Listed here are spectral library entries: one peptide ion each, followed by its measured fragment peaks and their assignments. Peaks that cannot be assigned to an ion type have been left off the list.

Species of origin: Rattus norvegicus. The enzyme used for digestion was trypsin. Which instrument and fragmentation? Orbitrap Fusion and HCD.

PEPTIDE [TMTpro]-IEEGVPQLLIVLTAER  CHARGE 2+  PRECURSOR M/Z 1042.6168
#1 [175.119,33] = y1
#2 [287.135,6] = y2-17
#3 [305.215,55] = cleaved tag
#4 [339.203,20] = int. PQL
#5 [390.304,46] = a1
#6 [418.299,100] = b1
#7 [452.286,18] = int. PQLL
#8 [476.247,6] = y4
#9 [547.341,21] = b2
#10 [565.371,5] = int. PQLLI
#11 [589.331,10] = y5
#12 [664.438,7] = int. PQLLIV
#13 [676.384,21] = b3
#14 [733.406,46] = b4
#15 [801.483,5] = y7
#16 [804.479,19] = a5
#17 [832.474,50] = b5
#18 [1034.112,6] = parent-17^2
#19 [1252.763,44] = y11
#20 [1253.765,62] = y11 M+1
#21 [1408.854,9] = y13
Estimated confidence: near certain, 99%

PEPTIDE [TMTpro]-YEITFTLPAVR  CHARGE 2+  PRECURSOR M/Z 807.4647
#1 [120.081,16] = imm(F)
#2 [158.092,14] = y1-17
#3 [175.119,100] = y1
#4 [257.161,17] = y2-17
#5 [268.166,15] = int. PAV
#6 [274.187,11] = y2
#7 [305.214,31] = cleaved tag
#8 [425.251,60] = y4-17
#9 [440.283,23] = a1
#10 [442.277,54] = y4
#11 [468.278,43] = b1
#12 [555.361,18] = y5
#13 [597.320,52] = b2
#14 [656.409,18] = y6
#15 [710.404,38] = b3
#16 [793.441,11] = b4-18
#17 [803.477,15] = y7
#18 [811.452,28] = b4
#19 [904.525,35] = y8
#20 [958.520,18] = b5
#21 [1017.609,46] = y9
#22 [1041.557,23] = b6-18
#23 [1059.568,18] = b6
#24 [1146.651,28] = y10
Estimated confidence: near certain, 99%

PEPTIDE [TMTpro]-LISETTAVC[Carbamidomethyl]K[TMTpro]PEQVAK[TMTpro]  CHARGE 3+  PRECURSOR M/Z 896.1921
#1 [305.215,61] = cleaved tag
#2 [355.161,11] = int. PEQ
#3 [390.304,28] = a1
#4 [418.299,100] = b1
#5 [451.320,57] = y1
#6 [454.230,4] = int. PEQV
#7 [503.388,7] = a2
#8 [522.357,51] = y2
#9 [531.383,50] = b2
#10 [593.340,9] = int. C[Carbamidomethyl]K[TMTpro]
#11 [618.415,18] = b3
#12 [621.426,25] = y3
#13 [704.444,11] = y7^2
#14 [719.463,6] = a4
#15 [732.458,6] = y4-17
#16 [747.458,22] = b4
#17 [749.484,16] = y4
#18 [784.460,13] = y8^2
#19 [833.995,6] = y9^2
#20 [848.505,14] = b5
#21 [856.500,34] = b10^2
#22 [878.526,6] = y5
#23 [890.521,5] = parent-17^3
#24 [920.037,4] = y11^2
#25 [931.542,8] = b6-18
#26 [949.553,16] = b6
#27 [969.547,6] = b12^2
#28 [975.580,86] = y6
#29 [1002.579,12] = b7-18
#30 [1020.590,21] = b7
#31 [1033.577,11] = b13^2
#32 [1078.598,8] = y14^2
#33 [1083.110,8] = b14^2
#34 [1118.631,5] = b15^2
#35 [1119.658,24] = b8
#36 [1135.141,8] = y15^2
#37 [1279.692,7] = b9
#38 [1567.912,7] = y8
Estimated confidence: near certain, 99%